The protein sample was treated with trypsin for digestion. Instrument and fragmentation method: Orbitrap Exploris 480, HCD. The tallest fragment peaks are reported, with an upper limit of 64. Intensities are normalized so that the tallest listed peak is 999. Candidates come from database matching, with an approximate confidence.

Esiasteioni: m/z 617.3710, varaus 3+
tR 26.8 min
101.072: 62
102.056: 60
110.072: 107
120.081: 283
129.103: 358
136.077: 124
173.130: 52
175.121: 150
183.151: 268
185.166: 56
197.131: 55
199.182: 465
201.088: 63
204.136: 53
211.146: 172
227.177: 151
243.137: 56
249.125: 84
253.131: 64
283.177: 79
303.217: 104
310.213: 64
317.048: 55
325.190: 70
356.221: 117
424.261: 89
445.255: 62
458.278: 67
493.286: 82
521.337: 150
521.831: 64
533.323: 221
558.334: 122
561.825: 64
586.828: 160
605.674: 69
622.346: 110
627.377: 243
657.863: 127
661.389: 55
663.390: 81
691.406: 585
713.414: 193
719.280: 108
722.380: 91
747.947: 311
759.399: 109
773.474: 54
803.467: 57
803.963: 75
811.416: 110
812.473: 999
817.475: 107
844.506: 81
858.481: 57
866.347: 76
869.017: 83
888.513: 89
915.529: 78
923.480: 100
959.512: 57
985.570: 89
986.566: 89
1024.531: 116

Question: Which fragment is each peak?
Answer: 102.056 (imm(E)); 175.121 (y1); 199.182 (a2); 227.177 (b2); 243.137 (internal IE); 303.217 (y2); 356.221 (b3); 521.337 (y8²⁺); 627.377 (y10²⁺); 691.406 (y12²⁺); 747.947 (y13²⁺); 803.467 (y14-H2O²⁺); 803.963 (y14-NH3²⁺); 812.473 (y14²⁺); 869.017 (y15²⁺)

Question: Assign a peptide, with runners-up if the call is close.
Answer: LIELGAPDIIIRNEKR
Probability: 99%

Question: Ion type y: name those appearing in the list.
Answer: y1, y2, y8, y10, y12, y13, y14 and y15.

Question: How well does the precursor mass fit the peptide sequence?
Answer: The error is +6.8 ppm, given a calculated m/z of 617.3668.

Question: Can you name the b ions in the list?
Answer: b2 and b3.